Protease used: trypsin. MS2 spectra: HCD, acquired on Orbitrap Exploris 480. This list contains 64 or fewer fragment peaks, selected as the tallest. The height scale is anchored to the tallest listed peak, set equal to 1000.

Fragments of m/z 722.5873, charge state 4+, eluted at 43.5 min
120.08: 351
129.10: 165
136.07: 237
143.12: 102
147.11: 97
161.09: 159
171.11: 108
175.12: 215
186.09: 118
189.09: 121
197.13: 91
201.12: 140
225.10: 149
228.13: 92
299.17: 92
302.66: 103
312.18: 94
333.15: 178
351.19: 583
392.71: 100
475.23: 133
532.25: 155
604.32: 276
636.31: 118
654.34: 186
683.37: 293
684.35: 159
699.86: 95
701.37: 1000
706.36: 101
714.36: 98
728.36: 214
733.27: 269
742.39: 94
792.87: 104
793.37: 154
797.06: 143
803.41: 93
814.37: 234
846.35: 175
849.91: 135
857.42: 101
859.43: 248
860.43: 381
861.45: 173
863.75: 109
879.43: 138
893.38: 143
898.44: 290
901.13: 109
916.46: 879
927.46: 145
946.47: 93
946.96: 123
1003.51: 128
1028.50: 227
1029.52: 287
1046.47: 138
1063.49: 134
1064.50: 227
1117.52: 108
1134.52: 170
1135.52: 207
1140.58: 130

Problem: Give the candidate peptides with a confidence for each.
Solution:
1. SHYC[Carbamidomethyl]GQLNETLEGQEITLC[Carbamidomethyl]GWVHR [near certain]

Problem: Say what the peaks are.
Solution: 136.07 imm. Y, 175.12 y1, 225.10 b2, 299.17 y4(2+), 312.18 y2, 654.34 y5, 699.86 y11(2+), 728.36 y12(2+), 733.27 b6, 792.87 y13(2+), 793.37 y13(2+) iso1, 814.37 y6, 846.35 b7, 927.46 y7, 1028.50 y8
Likely also present: FGQAATMEGIGAIGGTPPAFNR, 3+, precursor 721.70. Ions: 333.15 b3, 475.23 b5, 604.32 y5, 701.37 y6, 893.38 b9, 916.46 y9, 1134.52 b12